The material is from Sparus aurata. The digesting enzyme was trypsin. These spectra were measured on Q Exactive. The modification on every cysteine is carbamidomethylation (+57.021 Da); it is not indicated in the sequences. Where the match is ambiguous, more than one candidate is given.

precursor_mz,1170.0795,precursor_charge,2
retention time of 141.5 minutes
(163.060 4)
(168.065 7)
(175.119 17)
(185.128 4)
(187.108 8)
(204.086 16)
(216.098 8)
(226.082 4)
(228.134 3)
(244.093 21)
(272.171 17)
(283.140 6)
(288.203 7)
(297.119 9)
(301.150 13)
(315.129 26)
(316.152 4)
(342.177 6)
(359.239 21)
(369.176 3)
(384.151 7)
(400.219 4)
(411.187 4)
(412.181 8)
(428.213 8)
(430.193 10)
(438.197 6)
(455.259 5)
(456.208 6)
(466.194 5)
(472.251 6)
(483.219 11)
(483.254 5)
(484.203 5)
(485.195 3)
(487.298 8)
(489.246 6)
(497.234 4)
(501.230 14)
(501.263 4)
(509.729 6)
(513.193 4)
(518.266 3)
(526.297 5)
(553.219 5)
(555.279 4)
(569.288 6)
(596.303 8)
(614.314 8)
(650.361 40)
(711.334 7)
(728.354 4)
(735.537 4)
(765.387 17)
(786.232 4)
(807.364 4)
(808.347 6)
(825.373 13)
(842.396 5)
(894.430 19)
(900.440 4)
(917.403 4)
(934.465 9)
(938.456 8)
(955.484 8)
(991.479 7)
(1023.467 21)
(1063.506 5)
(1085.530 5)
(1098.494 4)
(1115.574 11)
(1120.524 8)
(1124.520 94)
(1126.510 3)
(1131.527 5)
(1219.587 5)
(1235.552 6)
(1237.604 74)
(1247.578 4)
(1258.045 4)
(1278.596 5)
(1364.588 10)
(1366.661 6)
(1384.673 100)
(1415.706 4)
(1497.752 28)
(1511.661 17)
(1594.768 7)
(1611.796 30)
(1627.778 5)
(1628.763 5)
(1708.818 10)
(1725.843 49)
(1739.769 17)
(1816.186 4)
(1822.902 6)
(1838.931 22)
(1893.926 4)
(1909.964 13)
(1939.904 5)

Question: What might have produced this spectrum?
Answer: SVNEALNNLFITEEDYQALR (confident)

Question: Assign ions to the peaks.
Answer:
175.119 y1
185.128 int AL
187.108 b2
216.098 int NE-CO
226.082 int NE-H2O
228.134 int LN
244.093 int NE
283.140 b3-H2O
288.203 y2
297.119 int NEA-H2O
301.150 b3
315.129 int NEA
342.177 int LNN
359.239 y3
412.181 b4-H2O
428.213 int NEAL
430.193 b4
455.259 int LNNL
483.219 b5-H2O
484.203 b5-NH3
487.298 y4
489.246 int NNLF
501.230 b5
596.303 b6-H2O
614.314 b6
650.361 y5
711.334 b7-NH3
728.354 b7
765.387 y6
825.373 b8-NH3
842.396 b8
894.430 y7
938.456 b9-NH3
955.484 b9
1023.467 y8
1085.530 b10-NH3
1124.520 y9
1219.587 y10-H2O
1237.604 y10
1366.661 y11-H2O
1384.673 y11
1497.752 y12
1594.768 y13-NH3
1611.796 y13
1708.818 y14-NH3
1725.843 y14
1838.931 y15
1909.964 y16